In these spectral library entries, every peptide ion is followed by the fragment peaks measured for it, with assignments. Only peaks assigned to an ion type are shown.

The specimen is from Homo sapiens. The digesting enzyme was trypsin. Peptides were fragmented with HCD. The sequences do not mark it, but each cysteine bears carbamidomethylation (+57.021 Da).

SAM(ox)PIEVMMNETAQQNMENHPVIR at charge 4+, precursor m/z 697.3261
101.072	17	imm Q
102.055	10	imm E
104.053	100	imm M
131.082	10	a2
159.076	21	b2
175.119	44	y1
183.149	45	PI-CO internal
211.144	34	PI internal
244.093	17	NE internal
306.112	36	b3
340.187	28	PIE internal
439.255	23	PIEV internal
484.324	46	y4
516.251	9	b5
555.279	20	y9++
570.296	11	PIEVM internal
610.797	19	y10-NH3++
619.310	20	y10++
645.292	27	b6
674.333	9	y11-H2O++
674.827	24	y11-NH3++
683.338	20	y11++
683.843	31	y11++ 13C
718.857	87	y12++
744.361	51	b7
760.865	9	y13-NH3++
769.380	50	y13++
825.389	17	y14-NH3++
833.906	35	y14++
864.469	9	y7
875.401	36	b8
882.409	27	y15-NH3++
890.924	51	y15++
891.425	63	y15++ 13C
956.442	26	y16++
1109.543	18	y9
Conf.: very high, 99%

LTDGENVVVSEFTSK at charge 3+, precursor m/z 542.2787
120.083	9	imm F
129.104	8	y1-H2O
130.088	4	y1-NH3
147.115	6	y1
171.151	10	VV-CO internal
186.126	4	NV-CO internal
187.074	4	GE internal
187.111	4	VS internal
187.146	9	a2
189.090	5	TS internal
199.147	4	VV internal
214.121	4	NV internal
215.142	9	b2
216.137	3	y2-H2O
217.085	11	TD internal
234.148	16	y2
249.127	4	FT internal
274.107	3	TDG internal
301.118	6	GEN internal
302.102	4	DGE internal
335.197	22	y3
364.154	5	SEF internal
400.189	6	GENV internal
403.151	3	TDGE internal
416.146	9	DGEN internal
463.225	3	VSEF internal
464.260	4	y4-H2O
465.205	4	SEFT internal
482.269	20	y4
516.233	9	b5
611.312	16	y5
612.274	7	b6-H2O
613.254	10	b6-NH3
630.281	33	b6
680.332	6	y6-H2O
698.345	80	y6
701.353	9	a7
711.341	14	b7-H2O
712.329	15	b7-NH3
729.352	36	b7
779.400	6	y7-H2O
797.414	100	y7
810.410	4	b8-H2O
811.398	3	b8-NH3
828.420	5	b8
878.474	3	y8-H2O
896.484	28	y8
Conf.: very high, 99%

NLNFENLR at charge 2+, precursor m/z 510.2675
102.055	3	imm E
120.081	26	imm F
175.119	11	y1
200.140	100	a2
211.108	3	b2-NH3
228.135	28	b2
288.203	3	y2
342.177	3	b3
402.247	10	y3
531.288	12	y4
678.357	23	y5
775.373	12	y6-NH3
792.401	85	y6
Conf.: very high, 99%

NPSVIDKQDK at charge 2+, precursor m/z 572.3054
129.103	25	y1-H2O
130.087	13	y1-NH3
147.113	18	y1
157.098	9	PS-CO internal
159.113	22	SV-CO internal
167.082	16	PS-H2O internal
184.109	18	a2
185.093	15	PS internal
187.108	10	SV internal
195.077	44	b2-NH3
212.103	42	b2
244.130	15	y2-H2O
262.141	19	y2
266.151	16	PSV-H2O internal
281.125	52	b3-H2O
282.107	18	b3-NH3
284.161	10	PSV internal
299.135	8	b3
372.189	31	y3-H2O
373.172	23	y3-NH3
373.707	8	y6++
380.194	18	b4-H2O
390.199	21	y3
398.204	7	b4
423.242	8	y7++
457.751	20	y8-H2O++
466.757	17	y8++
485.273	12	IDKQ internal
487.217	9	DKQD internal
494.263	7	b5-NH3
500.282	11	y4-H2O
506.280	15	y9-H2O++
512.273	9	PSVID internal
515.284	92	y9++
518.295	60	y4
563.301	10	precursor-H2O++
563.797	19	precursor-NH3++
615.310	7	y5-H2O
616.297	4	y5-NH3
633.322	47	y5
728.396	15	y6-H2O
746.407	100	y6
845.475	51	y7
914.494	7	y8-H2O
932.508	51	y8
1029.558	4	y9
Conf.: very high, 99%